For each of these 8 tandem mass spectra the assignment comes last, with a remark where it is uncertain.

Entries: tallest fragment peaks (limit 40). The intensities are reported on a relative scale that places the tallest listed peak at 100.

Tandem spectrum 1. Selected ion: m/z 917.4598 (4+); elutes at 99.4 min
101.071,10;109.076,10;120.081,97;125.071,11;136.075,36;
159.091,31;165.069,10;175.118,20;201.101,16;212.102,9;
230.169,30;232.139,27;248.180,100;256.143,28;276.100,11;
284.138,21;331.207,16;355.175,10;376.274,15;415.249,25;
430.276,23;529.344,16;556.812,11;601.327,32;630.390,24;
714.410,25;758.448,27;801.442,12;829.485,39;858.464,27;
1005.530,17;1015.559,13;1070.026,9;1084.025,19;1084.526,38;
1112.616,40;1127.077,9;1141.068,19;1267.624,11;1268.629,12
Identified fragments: 175.12: y_1 +R, 415.25: b_2 +[+229.1629]-GQ, 601.33: b_3 +W, 714.41: b_4 +L, 801.44: b_5 +S, 858.46: b_6 +G, 1005.53: b_7 +F, 1267.62: b_9 +FD, 355.18: int(PWA), 101.07: imm Q, 120.08: imm F, 136.08: imm Y, 159.09: imm W, 230.17: whole tag, 1268.63: b_9 isotope
Interpretation: [+229.1629]-GQWLSGFFDYGSFSEIM[+15.9949]QPWAQTVVVGRAR isolated at M+2
Match confidence: favoured, 70%
Other possibilities: [+229.1629]-GQWLSGFFDYGSFSEIMQPW[+15.9949]AQTVVVGRAR isolated at M+2 - outside chance, 15%; anything else - outside chance, 15%
The peaks do not settle the modification site.

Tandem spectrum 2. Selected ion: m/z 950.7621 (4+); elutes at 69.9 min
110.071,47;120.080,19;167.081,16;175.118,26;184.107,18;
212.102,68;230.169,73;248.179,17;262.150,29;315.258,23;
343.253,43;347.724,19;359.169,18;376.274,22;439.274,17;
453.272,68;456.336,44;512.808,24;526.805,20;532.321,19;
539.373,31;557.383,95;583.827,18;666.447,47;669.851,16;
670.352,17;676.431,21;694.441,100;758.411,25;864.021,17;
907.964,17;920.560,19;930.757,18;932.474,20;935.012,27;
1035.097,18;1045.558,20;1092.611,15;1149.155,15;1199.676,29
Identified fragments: 175.12: y_1 +R, 262.15: y_2 +S, 758.41: y_7, 932.47: y_9 +SS, 1045.56: y_10 +L, 343.25: b_1 +[+229.1629]-I, 456.34: b_2 +I, 557.38: b_3 +T, 694.44: b_4 +H, 347.72: b_4^2, 453.27: b_6^2 +PN, 526.81: b_7^2 +F, 583.83: b_8^2 +N, 359.17: y_3-NH3, 539.37: b_3-H2O, 676.43: b_4-H2O, 315.26: a_1, 666.45: a_4, 184.11: int(PN-CO), 212.10: int(PN), 110.07: imm H, 120.08: imm F, 230.17: whole tag
Interpretation: [+229.1629]-IITHPNFNGNTLDNDIM[+31.9898]LIK[+229.1629]LSSPATLNSR
Match confidence: outside chance, 35%
Other possibilities: anything else - favoured, 65%

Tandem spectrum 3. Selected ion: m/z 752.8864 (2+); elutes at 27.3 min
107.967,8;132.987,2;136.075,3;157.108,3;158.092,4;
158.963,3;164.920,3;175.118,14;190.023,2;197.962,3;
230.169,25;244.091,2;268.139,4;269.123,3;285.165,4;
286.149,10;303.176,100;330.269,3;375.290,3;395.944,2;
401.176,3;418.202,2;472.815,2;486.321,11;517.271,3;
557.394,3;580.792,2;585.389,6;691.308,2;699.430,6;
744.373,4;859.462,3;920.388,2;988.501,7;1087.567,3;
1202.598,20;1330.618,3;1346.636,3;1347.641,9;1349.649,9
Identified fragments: 175.12: y_1 +R, 303.18: y_2 +Q, 418.20: y_3 +D, 517.27: y_4 +V, 920.39: y_7 +NC[+57.0215]E, 486.32: b_2 +K[+229.1629]Q, 585.39: b_3 +V, 699.43: b_4 +N, 859.46: b_5 +C[+57.0215], 988.50: b_6 +E, 1087.57: b_7 +V, 1202.60: b_8 +D, 157.11: y_1-H2O, 158.09: y_1-NH3, 285.17: y_2-H2O, 286.15: y_2-NH3, 401.18: y_3-NH3, 330.27: a_1, 557.39: a_3, 744.37: precursor-NH3^2, 244.09: int(DQ), 230.17: whole tag
Interpretation: K[+229.1629]QVNC[+57.0215]EVDQR
Match confidence: uncertain, 55%
Other possibilities: [+229.1629]-KQVNC[+57.0215]EVDQR - uncertain, 45%
The peaks do not settle the modification site.

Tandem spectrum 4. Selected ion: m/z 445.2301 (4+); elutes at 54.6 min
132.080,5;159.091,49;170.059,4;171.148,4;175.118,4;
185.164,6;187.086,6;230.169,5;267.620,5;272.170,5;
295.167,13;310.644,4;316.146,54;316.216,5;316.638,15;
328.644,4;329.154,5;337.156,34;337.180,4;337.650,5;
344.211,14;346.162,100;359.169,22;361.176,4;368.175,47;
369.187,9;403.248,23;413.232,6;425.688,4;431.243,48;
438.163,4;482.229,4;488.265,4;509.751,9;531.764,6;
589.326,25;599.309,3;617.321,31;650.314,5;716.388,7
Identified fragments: 175.12: y_1 +R, 272.17: y_2 +P, 425.69: y_7^2, 482.23: y_8^2 +I, 531.76: y_9^2 +V, 344.21: b_2 +[+229.1629]-GG, 431.24: b_3 +S, 617.32: b_4 +W, 716.39: b_5 +V, 369.19: y_3-NH3, 413.23: b_3-H2O, 599.31: b_4-H2O, 316.22: a_2, 403.25: a_3, 589.33: a_4, 159.09: imm W, 230.17: whole tag
Interpretation: [+229.1629]-GGSWVVIDPTINPR and a calcium ion in place of two protons (+37.947 Da), position not fixed by the fragments
Match confidence: probable, 90%

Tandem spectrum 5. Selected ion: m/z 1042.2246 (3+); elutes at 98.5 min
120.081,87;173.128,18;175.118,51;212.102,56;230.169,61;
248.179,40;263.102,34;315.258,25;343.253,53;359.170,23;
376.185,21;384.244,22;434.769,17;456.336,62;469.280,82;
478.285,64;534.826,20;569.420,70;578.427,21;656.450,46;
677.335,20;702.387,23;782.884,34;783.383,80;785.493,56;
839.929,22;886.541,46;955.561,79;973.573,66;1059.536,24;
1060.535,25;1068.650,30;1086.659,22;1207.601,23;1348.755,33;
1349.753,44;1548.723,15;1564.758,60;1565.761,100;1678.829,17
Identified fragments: 175.12: y_1 +R, 702.39: y_6, 1059.54: y_8 +YH[+57.0215], 677.34: y_10^2 +FF, 1564.76: y_12 +PN, 782.88: y_12^2, 343.25: b_1 +[+229.1629]-L, 456.34: b_2 +I, 569.42: b_3 +L, 656.45: b_4 +S, 785.49: b_5 +E, 886.54: b_6 +T, 973.57: b_7 +S, 1086.66: b_8 +I, 1348.76: b_10 +FD, 955.56: b_7-H2O, 1068.65: b_8-H2O, 315.26: a_1, 212.10: int(PN), 263.10: int(FD), 359.17: int(PNF), 376.19: int(IFD), 120.08: imm F, 230.17: whole tag, 1060.54: y_8 isotope, 1349.75: b_10 isotope, 1565.76: y_12 isotope
Interpretation: [+229.1629]-LILSETSIFDVLPNFFYH[+57.0215]SNQVVR
Match confidence: favoured, 75%
Other possibilities: anything else - outside chance, 25%

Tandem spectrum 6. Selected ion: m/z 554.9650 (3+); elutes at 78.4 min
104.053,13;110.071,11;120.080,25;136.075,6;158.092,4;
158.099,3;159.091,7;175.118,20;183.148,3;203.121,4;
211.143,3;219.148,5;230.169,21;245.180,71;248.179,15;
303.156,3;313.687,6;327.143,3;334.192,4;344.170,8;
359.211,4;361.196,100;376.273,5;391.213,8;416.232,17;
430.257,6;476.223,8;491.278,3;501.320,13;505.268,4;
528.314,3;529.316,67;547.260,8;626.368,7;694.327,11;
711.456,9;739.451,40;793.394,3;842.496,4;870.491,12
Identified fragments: 175.12: y_1 +R, 361.20: y_2 +W, 476.22: y_3 +N[+0.9840], 547.26: y_4 +A, 694.33: y_5 +F, 793.39: y_6 +V, 359.21: b_1 +[+229.1629]-E, 416.23: b_2 +G, 529.32: b_3 +L, 626.37: b_4 +P, 739.45: b_5 +L, 870.49: b_6 +M, 158.09: y_1-NH3, 344.17: y_2-NH3, 501.32: a_3, 711.46: a_5, 842.50: a_6, 183.15: int(LP-CO), 211.14: int(LP), 104.05: imm M, 120.08: imm F, 159.09: imm W, 230.17: whole tag
Interpretation: [+229.1629]-EGLPLMVFAN[+0.9840]WR
Match confidence: secure, 99%
Error: -4.2 ppm
Order taken from the database: none

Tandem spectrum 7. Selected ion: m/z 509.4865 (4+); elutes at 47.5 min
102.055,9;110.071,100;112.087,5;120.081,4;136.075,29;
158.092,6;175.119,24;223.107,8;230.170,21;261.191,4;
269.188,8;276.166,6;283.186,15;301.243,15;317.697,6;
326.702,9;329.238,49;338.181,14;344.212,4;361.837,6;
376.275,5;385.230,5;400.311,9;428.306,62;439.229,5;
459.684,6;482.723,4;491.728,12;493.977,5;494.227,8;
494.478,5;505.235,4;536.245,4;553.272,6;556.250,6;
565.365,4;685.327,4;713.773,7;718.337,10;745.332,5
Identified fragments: 175.12: y_1 +R, 276.17: y_2 +T, 439.23: y_3 +Y, 553.27: y_4 +N, 329.24: b_1 +[+229.1629]-V, 428.31: b_2 +V, 565.37: b_3 +H, 283.19: b_3^2, 326.70: b_4^2 +S, 491.73: b_6^2 +YE[+37.9469], 556.25: b_7^2 +E, 158.09: y_1-NH3, 536.25: y_4-NH3, 317.70: b_4-H2O^2, 482.72: b_6-H2O^2, 301.24: a_1, 400.31: a_2, 505.24: precursor-NH3^4, 102.06: imm E, 110.07: imm H, 112.09: imm R-NH3, 136.08: imm Y, 230.17: whole tag
Interpretation: [+229.1629]-VVHSYEELEENYTR, carrying a calcium ion in place of two protons (+37.947 Da) at an undetermined site
Match confidence: probable, 90%

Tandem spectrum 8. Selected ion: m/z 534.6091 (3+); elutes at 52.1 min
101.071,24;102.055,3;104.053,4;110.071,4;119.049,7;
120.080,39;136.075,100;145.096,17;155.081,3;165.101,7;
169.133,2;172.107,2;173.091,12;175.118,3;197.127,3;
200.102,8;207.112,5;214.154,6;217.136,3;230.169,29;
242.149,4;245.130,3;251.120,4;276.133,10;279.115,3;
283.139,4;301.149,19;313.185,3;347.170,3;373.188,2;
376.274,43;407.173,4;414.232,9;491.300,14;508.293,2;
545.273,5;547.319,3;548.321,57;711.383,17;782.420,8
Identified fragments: 376.27: y_1 +K[+229.1629], 491.30: y_2 +D, 548.32: y_3 +G, 711.38: y_4 +Y, 782.42: y_5 +A, 173.09: b_2 +TA, 301.15: b_3 +Q, 414.23: b_4 +I, 545.27: b_5 +M, 155.08: b_2-H2O, 283.14: b_3-H2O, 145.10: a_2, 172.11: int(AQ-CO), 200.10: int(AQ), 214.15: int(QI-CO), 217.14: int(IM-CO), 242.15: int(QI), 245.13: int(IM), 251.12: int(MF-CO), 276.13: int(FQ), 279.12: int(MF), 313.19: int(AQI), 347.17: int(FQA), 373.19: int(QIM), 407.17: int(MFQ), 101.07: imm Q, 104.05: imm M, 120.08: imm F, 136.08: imm Y, 230.17: whole tag
Interpretation: TAQIMFQAYGDK[+229.1629]
Match confidence: secure, 99%
Error: -4.2 ppm
Order taken from the database: T1-A2, F6-Q7

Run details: Species of origin: Mus musculus. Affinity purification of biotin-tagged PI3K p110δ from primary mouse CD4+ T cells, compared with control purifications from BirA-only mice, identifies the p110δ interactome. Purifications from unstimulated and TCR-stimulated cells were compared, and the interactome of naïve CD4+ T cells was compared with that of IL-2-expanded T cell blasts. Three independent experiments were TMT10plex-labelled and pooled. Streptavidin pull-down of p110δ-AviTag or control from lysates; in-gel trypsin digestion; TMT10plex labelling; high-pH reversed-phase fractionation; nLC-MS/MS on Q Exactive Plus with HCD. enzyme=trypsin. Spectra were acquired by HCD fragmentation; the instrument was Q Exactive Plus.